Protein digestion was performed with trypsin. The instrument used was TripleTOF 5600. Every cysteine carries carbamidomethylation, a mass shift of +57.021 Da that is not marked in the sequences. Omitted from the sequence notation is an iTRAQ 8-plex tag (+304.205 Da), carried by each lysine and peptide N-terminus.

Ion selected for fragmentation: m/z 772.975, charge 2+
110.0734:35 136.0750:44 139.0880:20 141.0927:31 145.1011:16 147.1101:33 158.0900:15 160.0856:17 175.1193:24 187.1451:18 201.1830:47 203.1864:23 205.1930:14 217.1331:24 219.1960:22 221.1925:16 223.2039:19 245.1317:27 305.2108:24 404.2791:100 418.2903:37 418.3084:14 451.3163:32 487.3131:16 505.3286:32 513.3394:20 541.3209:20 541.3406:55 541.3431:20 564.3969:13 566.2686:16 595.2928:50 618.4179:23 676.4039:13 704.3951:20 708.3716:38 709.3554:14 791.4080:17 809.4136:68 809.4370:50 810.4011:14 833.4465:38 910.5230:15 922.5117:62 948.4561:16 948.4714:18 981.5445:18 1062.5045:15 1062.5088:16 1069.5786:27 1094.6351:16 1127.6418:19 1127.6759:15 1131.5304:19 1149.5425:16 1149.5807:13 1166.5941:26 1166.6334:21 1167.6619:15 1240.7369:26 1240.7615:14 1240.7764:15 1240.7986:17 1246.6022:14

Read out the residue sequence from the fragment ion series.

The 2+ precursor at m/z 772.975 corresponds to a neutral mass of 1543.935 Da.

The y ions, taken from the C-terminus, build up from water plus a proton (19.018):
y1 451.3163: +432.2985 = K(+304.21)
y2 564.3969: +113.0806 = L/I
y? 1127.6759: +563.2790 = residues not identified by this step
Last y -> MH+ (whole peptide): 417.27 = L/I with the terminal +304.21

b ladder, read from the N-terminal end, beginning with a proton (1.007):
b1 418.2903: +417.2830 = L/I with the terminal +304.21
b2 505.3286: +87.0383 = S
b3 618.4179: +113.0893 = L/I
b5 910.5230: +292.1051 = a gap consistent with E + Y
b6 981.5445: +71.0215 = A
b7 1094.6351: +113.0906 = L/I
Remaining mass between the last b ion and MH+ - H2O: 432.30 = K(+304.21)

Sequence with mass gaps: LSL[gap 292.1051]ALK. I and L are not distinguished.

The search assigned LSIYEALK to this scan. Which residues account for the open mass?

YE accounts for the 292.1051 gap (calc. 292.106).
The peptide's calculated mass is 1543.944 Da.

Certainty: firm, 99%
Assignments: 451.3163 = y(1), 564.3969 = y(2), 1127.6759 = y(7), 418.2903 = b(1), 505.3286 = b(2), 618.4179 = b(3), 910.5230 = b(5), 981.5445 = b(6), 1094.6351 = b(7), 487.3131 = b(2)-H2O, 136.0750 = imm Y, 305.2108 = intact tag